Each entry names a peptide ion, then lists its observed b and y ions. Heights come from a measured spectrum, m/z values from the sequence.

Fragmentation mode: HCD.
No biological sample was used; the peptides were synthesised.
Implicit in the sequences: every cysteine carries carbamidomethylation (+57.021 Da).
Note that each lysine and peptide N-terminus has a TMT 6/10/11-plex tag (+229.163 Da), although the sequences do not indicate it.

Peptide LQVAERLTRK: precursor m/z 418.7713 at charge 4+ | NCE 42
301.54, 6 [y5+++] / 343.25, 96 [b1] / 373.76, 11 [y4++] / 376.28, 34 [y1] / 401.26, 2 [y8+++]
432.94, 4 [b9+++] / 443.94, 6 [y9+++] / 451.81, 5 [y5++] / 463.78, 6 [b6++] / 471.31, 100 [b2]
551.85, 5 [y7++] / 570.38, 19 [b3] / 570.85, 5 [b8++] / 601.38, 4 [y8++] / 641.42, 9 [b4]
648.90, 6 [b9++] / 665.41, 9 [y9++] / 770.46, 5 [b5]

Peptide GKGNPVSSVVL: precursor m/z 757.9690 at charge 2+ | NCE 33
231.17, 6 [y2] / 456.79, 4 [b5++] / 506.32, 31 [b6++] / 549.84, 26 [b7++] / 593.35, 78 [b8++]
642.89, 100 [b9++] / 692.42, 68 [b10++] / 815.51, 3 [b4] / 1011.64, 2 [b6] / 1098.67, 1 [b7]
1185.70, 1 [b8] / 1284.77, 1 [b9]

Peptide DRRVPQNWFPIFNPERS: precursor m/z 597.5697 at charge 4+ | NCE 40
244.63, 15 [y4++] / 262.15, 18 [y2] / 327.86, 5 [b6+++] / 345.20, 25 [b1] / 365.88, 30 [b7+++]
391.19, 9 [y3] / 427.91, 56 [b8+++] / 476.93, 29 [b9+++] / 488.25, 85 [y4] / 491.29, 4 [b6++]
509.28, 10 [b10+++] / 548.31, 100 [b7++] / 602.29, 44 [y5] / 641.35, 75 [b8++] / 714.89, 82 [b9++]
749.36, 80 [y6] / 763.41, 23 [b10++] / 819.96, 13 [b11++] / 862.44, 11 [y7] / 950.51, 4 [b13++]
959.49, 41 [y8]

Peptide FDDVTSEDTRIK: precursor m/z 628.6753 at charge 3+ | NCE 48
323.23, 4 [y3++] / 373.76, 42 [y4++] / 376.28, 60 [y1] / 377.24, 11 [b1] / 489.36, 42 [y2]
492.27, 33 [b2] / 607.29, 100 [b3] / 706.36, 11 [b4] / 746.51, 9 [y4] / 807.41, 4 [b5]
894.44, 1 [b6] / 1138.51, 2 [b8] / 1178.66, 1 [y8]

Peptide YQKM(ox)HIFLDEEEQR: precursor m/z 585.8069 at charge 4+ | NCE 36
175.12, 19 [y1] / 303.18, 32 [y2] / 388.22, 54 [b5+++] / 393.23, 4 [b1] / 425.91, 17 [b6+++]
432.22, 14 [y3] / 439.78, 52 [b3++] / 474.94, 8 [b7+++] / 513.30, 73 [b4++] / 521.29, 3 [b2]
550.97, 5 [b9+++] / 561.26, 20 [y4] / 581.83, 100 [b5++] / 593.99, 1 [b10+++] / 638.37, 7 [b6++]
690.31, 38 [y5] / 711.90, 3 [b7++] / 768.44, 1 [b8++] / 805.33, 59 [y6] / 825.96, 2 [b9++]
918.42, 49 [y7] / 1065.48, 74 [y8] / 1178.57, 5 [y9]